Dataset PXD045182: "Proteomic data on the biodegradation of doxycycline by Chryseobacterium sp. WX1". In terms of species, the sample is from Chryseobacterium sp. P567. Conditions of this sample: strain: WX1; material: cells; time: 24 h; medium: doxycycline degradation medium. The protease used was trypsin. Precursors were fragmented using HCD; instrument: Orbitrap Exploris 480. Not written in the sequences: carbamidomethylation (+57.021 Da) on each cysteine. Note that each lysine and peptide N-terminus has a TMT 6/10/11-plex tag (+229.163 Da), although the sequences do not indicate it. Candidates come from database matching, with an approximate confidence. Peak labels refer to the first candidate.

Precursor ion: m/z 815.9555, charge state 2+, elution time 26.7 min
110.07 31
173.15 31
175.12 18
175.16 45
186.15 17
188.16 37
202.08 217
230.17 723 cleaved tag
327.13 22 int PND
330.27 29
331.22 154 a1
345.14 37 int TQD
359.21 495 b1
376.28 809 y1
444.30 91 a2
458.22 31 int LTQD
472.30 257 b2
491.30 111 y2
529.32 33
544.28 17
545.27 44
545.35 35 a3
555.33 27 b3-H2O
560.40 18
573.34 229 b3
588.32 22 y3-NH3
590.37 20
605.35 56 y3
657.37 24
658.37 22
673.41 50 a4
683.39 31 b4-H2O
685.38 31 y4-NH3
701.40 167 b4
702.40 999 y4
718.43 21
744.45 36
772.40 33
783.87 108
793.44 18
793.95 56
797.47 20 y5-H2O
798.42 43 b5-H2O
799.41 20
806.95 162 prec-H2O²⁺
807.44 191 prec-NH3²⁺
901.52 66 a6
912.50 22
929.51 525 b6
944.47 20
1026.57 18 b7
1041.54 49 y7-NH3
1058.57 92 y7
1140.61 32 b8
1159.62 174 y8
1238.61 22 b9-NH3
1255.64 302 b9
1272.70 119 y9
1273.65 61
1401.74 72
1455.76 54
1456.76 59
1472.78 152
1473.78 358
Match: ELTQDLPNDK
Confidence in the match: confident
Lower-ranked matches: n/a
Theoretical neutral mass: 1629.8979 Da; Error: -0.9 ppm; Share of listed intensity explained: 79%; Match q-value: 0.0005; Residues whose order the peaks leave open: D5-L6